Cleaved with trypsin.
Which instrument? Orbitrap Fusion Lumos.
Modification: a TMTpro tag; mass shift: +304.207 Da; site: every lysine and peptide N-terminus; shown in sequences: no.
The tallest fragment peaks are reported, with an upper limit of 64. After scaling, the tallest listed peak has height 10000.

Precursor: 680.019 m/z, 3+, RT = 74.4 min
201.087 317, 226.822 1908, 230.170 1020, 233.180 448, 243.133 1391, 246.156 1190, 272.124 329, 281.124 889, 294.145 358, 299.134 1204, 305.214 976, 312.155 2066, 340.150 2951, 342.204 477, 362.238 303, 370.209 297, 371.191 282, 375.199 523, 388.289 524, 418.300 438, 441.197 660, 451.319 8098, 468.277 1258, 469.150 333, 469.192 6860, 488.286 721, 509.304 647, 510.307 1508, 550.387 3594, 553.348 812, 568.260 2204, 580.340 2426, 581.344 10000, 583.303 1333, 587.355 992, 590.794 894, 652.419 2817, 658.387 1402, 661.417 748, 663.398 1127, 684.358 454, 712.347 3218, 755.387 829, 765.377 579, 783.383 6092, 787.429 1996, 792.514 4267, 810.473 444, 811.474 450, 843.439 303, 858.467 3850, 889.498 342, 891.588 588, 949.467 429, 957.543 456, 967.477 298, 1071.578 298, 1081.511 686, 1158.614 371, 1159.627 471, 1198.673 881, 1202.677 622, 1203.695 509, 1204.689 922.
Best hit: YDEAPSNVAQ(+0.98)AVIEAR
Match confidence: 99%
Modifications: deamidation on Q10; Calculated mass: 2037.0339 Da; Intensity explained: 33%; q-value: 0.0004; Order taken from the database: A15-R16
Fragment assignments:
246.16	y_2 +AR
375.20	y_3 +E
488.29	y_4 +I
587.36	y_5 +V
658.39	y_6 +A
787.43	y_7 +Q(+0.98)
858.47	y_8 +A
957.54	y_9 +V
1071.58	y_10 +N
1158.61	y_11 +S
468.28	b_1 +Y
583.30	b_2 +D
712.35	b_3 +E
783.38	b_4 +A
967.48	b_6 +PS
1081.51	b_7 +N
765.38	b_4-H2O
684.36	a_3
755.39	a_4
272.12	int. AQ(+0.98)A
281.12	int. PSN-H2O
299.13	int. PSN
342.20	int. VIE
371.19	int. VAQ(+0.98)A
305.21	cleaved tag
1159.63	y_11 iso1